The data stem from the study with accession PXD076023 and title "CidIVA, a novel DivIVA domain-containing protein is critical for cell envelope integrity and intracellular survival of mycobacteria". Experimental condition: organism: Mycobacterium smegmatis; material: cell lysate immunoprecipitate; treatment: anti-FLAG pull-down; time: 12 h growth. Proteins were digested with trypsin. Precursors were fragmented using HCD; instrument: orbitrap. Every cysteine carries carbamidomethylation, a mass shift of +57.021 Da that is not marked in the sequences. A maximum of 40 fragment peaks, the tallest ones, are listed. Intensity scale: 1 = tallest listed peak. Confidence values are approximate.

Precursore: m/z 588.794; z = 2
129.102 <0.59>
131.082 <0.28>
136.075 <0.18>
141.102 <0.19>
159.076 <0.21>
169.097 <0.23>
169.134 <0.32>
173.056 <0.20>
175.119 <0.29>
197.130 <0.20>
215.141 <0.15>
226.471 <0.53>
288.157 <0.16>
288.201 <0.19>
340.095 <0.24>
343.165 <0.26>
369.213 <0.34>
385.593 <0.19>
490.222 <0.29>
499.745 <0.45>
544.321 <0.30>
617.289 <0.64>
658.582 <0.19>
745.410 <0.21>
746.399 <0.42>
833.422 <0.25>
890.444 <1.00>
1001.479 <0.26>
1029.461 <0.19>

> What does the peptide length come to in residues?
Length: 11 residues.

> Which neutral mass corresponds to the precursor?
1175.573 Da, from (m/z − 1.00728) × 2.

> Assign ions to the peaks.
890.444 -> y8, 746.399 -> y6, 544.321 -> y4, 175.119 -> y1, 131.082 -> a2, 1001.479 -> y9-NH3, 833.422 -> y7, 159.076 -> b2, 288.201 -> y2

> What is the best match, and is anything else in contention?
1. SAQGSAMQQLR 99%